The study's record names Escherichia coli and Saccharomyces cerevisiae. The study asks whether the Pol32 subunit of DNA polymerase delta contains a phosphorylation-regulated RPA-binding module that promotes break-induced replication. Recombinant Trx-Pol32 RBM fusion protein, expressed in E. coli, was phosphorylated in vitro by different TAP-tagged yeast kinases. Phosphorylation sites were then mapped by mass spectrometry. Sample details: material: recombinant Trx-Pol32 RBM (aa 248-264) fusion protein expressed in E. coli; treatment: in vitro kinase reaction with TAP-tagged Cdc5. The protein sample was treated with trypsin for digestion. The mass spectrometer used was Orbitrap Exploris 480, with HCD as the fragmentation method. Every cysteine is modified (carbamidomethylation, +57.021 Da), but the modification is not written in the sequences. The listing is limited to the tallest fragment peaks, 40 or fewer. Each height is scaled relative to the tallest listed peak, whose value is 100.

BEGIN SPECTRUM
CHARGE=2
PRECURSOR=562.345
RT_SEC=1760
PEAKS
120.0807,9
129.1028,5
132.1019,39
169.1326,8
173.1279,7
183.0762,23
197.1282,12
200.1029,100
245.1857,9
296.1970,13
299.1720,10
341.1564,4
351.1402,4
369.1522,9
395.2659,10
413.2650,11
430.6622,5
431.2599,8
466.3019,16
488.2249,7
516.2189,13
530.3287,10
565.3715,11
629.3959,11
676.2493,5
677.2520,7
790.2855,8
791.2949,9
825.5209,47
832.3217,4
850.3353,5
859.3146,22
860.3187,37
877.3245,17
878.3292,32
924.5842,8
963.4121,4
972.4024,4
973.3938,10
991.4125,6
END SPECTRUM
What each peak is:
ion	m/z
y4	431.2599
y5	530.3287
y6	629.3959
y8	825.5209
y8^2	413.2650
y9	924.5842
b2	200.1029
b3	299.1720
y1-H2O	129.1028
b2-NH3	183.0762
int(VPV)	296.1970
int(VPVV)	395.2659
int(PVVVA)	466.3019
int(PVVVAV)	565.3715
Shortlist:
1) AQVPVVVAVNK, probability 99%
Chemical formula: C51H90N14O14
Monoisotopic mass: 1122.6761 Da
Explained intensity: 49%
Backbone bonds with an ion: 5 of 10
Protein: Translation initiation factor IF-2 (infB, P0A706)
Neutral mass: 1122.675 Da
Termini: one end was not made by the enzyme